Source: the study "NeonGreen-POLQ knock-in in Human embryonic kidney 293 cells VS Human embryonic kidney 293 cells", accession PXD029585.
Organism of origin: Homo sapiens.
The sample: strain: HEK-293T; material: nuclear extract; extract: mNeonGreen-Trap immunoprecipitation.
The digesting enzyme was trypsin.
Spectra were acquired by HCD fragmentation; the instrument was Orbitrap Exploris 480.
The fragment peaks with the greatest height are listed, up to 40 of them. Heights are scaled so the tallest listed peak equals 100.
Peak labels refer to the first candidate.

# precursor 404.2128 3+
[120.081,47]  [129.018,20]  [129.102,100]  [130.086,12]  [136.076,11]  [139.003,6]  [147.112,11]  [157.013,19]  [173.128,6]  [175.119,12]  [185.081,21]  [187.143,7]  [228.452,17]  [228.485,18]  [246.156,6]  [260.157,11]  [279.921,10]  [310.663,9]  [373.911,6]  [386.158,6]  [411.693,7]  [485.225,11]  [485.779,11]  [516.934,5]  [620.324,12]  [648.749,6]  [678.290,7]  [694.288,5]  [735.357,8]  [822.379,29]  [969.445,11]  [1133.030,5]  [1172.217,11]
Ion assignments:
m/z 147.112: y1
m/z 620.324: y5
m/z 310.663: y5++
m/z 822.379: y7
m/z 411.693: y7++
m/z 969.445: y8
m/z 485.225: y8++
m/z 129.102: y1-H2O
m/z 130.086: y1-NH3
m/z 120.081: immonium F
Peptide: IKFSDDRVCK
Probability correct: 99%
Molecular formula: C52H87N15O16S | Calculated mass: 1209.6176 Da | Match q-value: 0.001 | Organism: Homo sapiens